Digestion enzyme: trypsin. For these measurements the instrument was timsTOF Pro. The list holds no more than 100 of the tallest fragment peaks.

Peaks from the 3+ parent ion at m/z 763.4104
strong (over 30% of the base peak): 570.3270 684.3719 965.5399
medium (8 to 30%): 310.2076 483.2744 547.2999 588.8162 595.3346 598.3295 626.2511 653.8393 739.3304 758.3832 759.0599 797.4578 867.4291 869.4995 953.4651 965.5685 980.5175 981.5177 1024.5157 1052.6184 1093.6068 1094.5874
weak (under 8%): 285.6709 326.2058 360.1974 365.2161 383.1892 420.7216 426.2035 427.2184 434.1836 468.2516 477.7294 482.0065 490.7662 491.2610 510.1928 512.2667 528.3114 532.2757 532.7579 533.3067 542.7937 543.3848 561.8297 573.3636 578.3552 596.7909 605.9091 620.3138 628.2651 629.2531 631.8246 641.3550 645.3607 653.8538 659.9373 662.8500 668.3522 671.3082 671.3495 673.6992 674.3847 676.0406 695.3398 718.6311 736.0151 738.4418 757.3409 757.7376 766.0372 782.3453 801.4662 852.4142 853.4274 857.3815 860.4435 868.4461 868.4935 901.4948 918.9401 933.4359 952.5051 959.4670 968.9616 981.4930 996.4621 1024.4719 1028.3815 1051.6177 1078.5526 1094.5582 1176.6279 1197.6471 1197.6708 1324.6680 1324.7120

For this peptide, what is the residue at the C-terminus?
Arginine (R)

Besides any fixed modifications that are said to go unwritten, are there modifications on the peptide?
Yes, the peptide has carbamidomethylation on C4.

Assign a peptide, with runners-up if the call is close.
LKPC[Carbamidomethyl]DGPVLITEPALNPLANR 99%

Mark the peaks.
[(285.67, "y5++"), (310.21, "internal-PVL"), (360.20, "y3+"), (483.27, "y9++"), (490.77, "b9++"), (547.30, "b10++"), (570.33, "y5+"), (588.82, "b11-H2O++"), (598.33, "y11++"), (626.25, "internal-PC[Carbamidomethyl]DGPV"), (653.84, "b12-NH3++"), (671.31, "b6+"), (684.37, "y6+"), (757.74, "prec-NH3+++"), (797.46, "y7+"), (867.43, "b8+"), (868.49, "y8+"), (965.54, "y9+"), (980.52, "b9+"), (1093.61, "b10+"), (1094.59, "y10+"), (1176.63, "b11-H2O+")]

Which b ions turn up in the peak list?
b6, b8, b9 and b10.